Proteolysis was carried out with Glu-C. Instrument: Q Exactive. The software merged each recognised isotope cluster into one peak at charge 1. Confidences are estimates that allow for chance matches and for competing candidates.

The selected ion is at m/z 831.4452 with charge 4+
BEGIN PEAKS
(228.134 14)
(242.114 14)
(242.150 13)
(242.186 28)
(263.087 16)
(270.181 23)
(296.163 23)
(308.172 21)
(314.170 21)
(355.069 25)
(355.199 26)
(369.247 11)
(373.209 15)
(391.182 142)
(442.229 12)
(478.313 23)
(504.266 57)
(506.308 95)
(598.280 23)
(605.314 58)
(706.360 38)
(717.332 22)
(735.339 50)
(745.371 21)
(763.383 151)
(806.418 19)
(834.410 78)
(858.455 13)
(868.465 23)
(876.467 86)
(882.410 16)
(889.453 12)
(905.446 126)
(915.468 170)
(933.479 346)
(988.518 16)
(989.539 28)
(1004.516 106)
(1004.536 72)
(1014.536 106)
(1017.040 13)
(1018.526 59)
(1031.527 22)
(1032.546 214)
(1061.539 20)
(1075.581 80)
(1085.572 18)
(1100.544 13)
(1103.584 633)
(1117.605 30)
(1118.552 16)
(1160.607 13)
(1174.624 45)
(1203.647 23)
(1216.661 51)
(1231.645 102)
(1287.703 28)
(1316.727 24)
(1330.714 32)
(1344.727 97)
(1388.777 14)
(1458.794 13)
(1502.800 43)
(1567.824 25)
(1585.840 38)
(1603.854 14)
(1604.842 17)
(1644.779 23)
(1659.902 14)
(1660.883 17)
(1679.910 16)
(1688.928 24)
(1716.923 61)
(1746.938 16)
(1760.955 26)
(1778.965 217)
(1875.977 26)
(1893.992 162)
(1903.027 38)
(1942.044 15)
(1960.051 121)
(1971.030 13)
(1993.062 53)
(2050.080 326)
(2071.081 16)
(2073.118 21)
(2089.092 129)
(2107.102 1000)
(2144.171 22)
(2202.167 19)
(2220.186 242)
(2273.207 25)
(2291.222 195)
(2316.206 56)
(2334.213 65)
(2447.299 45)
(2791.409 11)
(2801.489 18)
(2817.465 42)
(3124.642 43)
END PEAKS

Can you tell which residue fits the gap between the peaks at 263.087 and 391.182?
Measured gap 128.095 versus residue mass 128.095: a match to lysine (K).

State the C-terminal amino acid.
Glutamate, i.e. E.

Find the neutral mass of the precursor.
Result 3321.752 Da; calc: (m/z − 1.00728) × 4.

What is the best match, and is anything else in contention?
VVAVHPGGDTVAIGGVDGNVRLYSILGTTLKDE
P(correct): 99%

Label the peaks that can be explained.
int. IGG (228.134) | int. AIG (242.150) | a3 (242.186) | y2 (263.087) | b3 (270.181) | int. AVH (308.172) | b4 (369.247) | int. LGTT (373.209) | y3 (391.182) | a5 (478.313) | y4 (504.266) | b5 (506.308) | y5 (605.314) | y6 (706.360) | y7-H2O (745.371) | y7 (763.383) | y8 (876.467) | b10-H2O (915.468) | b10 (933.479) | y18-NH3²⁺ (988.518) | b11-H2O (1014.536) | y30³⁺ (1018.526) | b11 (1032.546) | b12-H2O (1085.572) | b12 (1103.584) | b13 (1216.661) | b15 (1330.714) | y16-H2O (1760.955) | y16 (1778.965) | y17-H2O (1875.977) | y17 (1893.992) | b21 (1971.030) | y18 (1993.062) | y19 (2050.080) | y20-H2O (2089.092) | y20 (2107.102) | y21-H2O (2202.167) | y21 (2220.186) | y22-H2O (2273.207) | y22 (2291.222) | b24-H2O (2316.206) | b24 (2334.213) | b25 (2447.299) | b29-H2O (2801.489) | y28 (2817.465) | y31 (3124.642)

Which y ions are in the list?
y2, y3, y4, y5, y6, y7, y8, y16, y17, y18, y19, y20, y21, y22, y28, y30 and y31.

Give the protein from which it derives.
WD repeat-containing protein 1 (WDR1, O75083), residues 450 to 482.